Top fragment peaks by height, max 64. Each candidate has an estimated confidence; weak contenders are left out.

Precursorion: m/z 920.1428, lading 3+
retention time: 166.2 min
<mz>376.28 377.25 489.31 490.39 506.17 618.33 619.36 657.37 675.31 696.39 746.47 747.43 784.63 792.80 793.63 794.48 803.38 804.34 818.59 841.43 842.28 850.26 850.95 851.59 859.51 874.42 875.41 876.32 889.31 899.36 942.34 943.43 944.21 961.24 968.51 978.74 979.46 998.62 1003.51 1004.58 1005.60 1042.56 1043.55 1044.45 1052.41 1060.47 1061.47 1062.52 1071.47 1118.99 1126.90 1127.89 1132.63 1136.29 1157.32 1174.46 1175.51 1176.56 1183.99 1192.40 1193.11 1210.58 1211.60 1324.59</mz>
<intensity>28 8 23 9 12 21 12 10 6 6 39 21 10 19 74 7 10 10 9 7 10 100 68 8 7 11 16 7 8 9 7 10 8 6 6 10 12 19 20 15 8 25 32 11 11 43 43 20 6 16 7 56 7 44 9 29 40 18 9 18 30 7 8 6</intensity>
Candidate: TGAFEPAEASVNPQDLQGSLQELK(+229.16)
Confidence: 99%
PTMs: a TMT 6/10/11-plex tag on K24 | Molecular formula: C117[13C]4H193N30[15N]O42 | Share of listed intensity explained: 41% | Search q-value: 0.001 | Protein match: Notchless protein homolog 1 (NLE1, Q9NVX2) | Position in protein: 303-326 | Taxon: Homo sapiens | Residues the ladder does not order: T1-E5, P6-A7, P13-Q17, G18-S19
Fragment annotation: 376.28 y_1 | 377.25 y_1 isotope | 489.31 y_2 | 490.39 y_2 isotope | 506.17 b_5 | 618.33 y_3 | 746.47 y_4 | 747.43 y_4 isotope | 792.80 y_12++ | 803.38 b_8 | 850.26 y_13++ | 859.51 y_5 | 874.42 b_9 | 899.36 y_14++ | 943.43 y_15++ or b_10-H2O | 961.24 b_10 | 978.74 y_16++ | 1003.51 y_7 | 1004.58 y_7 isotope | 1043.55 y_17++ | 1060.47 b_11 | 1071.47 b_21++ | 1174.46 b_12

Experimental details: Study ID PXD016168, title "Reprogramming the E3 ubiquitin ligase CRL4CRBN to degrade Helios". The sample was taken from Homo sapiens. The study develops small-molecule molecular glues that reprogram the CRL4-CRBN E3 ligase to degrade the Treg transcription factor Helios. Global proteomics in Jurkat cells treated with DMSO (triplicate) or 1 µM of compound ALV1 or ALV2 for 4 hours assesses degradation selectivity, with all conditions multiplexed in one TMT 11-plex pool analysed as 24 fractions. Experimental condition: run type: fraction series; strain: Jurkat; material: cells; health: T-cell acute lymphoblastic leukemia cell line; time: 4 hours; tmt channels: vehicle (DMSO) x3, ALV1 1 µM, ALV2 1 µM; fraction: 5. Protease: trypsin. Fragmentation: CID; instrument: Orbitrap Fusion Lumos. Fragments were measured at unit resolution, so match them within 0.5 m/z.